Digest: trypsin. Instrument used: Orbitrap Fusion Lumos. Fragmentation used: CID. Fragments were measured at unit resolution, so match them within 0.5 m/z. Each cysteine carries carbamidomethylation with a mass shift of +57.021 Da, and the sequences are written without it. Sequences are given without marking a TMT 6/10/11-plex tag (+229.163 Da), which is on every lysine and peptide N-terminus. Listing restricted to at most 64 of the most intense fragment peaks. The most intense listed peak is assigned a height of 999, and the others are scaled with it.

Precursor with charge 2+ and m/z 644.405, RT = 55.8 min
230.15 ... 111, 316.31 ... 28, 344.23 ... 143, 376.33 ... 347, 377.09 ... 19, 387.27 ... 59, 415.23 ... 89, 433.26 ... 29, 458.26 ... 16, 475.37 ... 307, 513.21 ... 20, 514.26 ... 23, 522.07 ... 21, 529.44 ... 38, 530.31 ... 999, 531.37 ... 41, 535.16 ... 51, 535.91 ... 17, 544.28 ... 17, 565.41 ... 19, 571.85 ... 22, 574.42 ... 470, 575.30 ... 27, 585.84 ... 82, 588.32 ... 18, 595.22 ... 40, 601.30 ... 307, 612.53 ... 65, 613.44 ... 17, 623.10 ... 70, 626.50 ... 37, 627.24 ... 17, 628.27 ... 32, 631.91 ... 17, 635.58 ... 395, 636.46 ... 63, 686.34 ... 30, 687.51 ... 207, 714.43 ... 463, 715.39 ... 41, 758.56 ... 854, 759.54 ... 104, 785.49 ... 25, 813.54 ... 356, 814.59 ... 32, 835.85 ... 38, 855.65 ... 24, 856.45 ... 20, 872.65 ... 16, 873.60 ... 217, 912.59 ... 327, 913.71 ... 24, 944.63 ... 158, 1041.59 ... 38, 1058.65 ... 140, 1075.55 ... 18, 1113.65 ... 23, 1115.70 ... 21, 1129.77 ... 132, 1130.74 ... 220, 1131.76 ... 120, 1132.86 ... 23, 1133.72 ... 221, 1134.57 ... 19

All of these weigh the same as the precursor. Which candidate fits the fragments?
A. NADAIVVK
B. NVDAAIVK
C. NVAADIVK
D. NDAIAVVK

Option: A; peptide: NADAIVVK. b and y ion matches: 14 for A, 7 for B, 10 for C and 11 for D.

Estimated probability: 0.99
Fragment assignments: a1+ at 316.31, b1+ at 344.23, y1+ at 376.33, a2+ at 387.27, b2+ at 415.23, y2+ at 475.37, b3+ at 530.31, b3+ isotope at 531.37, y3+ at 574.42, y3+ isotope at 575.30, b4+ at 601.30, precursor-H2O++ at 635.58, a5+ at 686.34, y4+ at 687.51, b5+ at 714.43, b5+ isotope at 715.39, y5+ at 758.56, y5+ isotope at 759.54, a6+ at 785.49, b6+ at 813.54, b6+ isotope at 814.59, y6-H2O+ at 855.65, y6+ at 873.60, b7+ at 912.59, b7+ isotope at 913.71, y7+ at 944.63